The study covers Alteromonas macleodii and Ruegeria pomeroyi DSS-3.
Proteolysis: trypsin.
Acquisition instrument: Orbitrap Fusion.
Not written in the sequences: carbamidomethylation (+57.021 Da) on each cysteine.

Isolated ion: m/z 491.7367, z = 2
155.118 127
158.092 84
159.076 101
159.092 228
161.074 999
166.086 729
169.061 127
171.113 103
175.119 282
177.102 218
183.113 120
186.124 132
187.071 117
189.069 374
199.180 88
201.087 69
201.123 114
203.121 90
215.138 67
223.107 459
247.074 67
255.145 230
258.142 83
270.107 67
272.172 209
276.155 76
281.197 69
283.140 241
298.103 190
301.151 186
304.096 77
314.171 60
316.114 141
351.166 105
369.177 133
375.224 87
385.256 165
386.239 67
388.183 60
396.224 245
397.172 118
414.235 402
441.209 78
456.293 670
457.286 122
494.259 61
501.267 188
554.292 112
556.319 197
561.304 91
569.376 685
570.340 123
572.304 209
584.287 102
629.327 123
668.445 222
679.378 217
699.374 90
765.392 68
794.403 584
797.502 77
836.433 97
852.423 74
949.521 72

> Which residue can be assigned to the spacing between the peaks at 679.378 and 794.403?
The residue mass of aspartate (D) is 115.027, which matches the gap of 115.025.

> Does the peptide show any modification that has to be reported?
No, none.

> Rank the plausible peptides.
GMDGKLSAGF
ID confidence: 0.99
Alternative assignments: nothing close

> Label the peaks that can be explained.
[(166.086, "y1"), (223.107, "y2"), (494.259, "y5"), (679.378, "y7"), (794.403, "y8"), (189.069, "b2"), (304.096, "b3"), (584.287, "b6-H2O"), (161.074, "a2"), (301.151, "int(DGK)"), (386.239, "int(GKLS)"), (414.235, "int(DGKL)")]
Likely interfering peptide: EGEVLALPR/2 at m/z 492.28, with y1 175.119, b2 187.071, y2 272.172, b3 316.114, y3 385.256, y4 456.293, y5 569.376, y6 668.445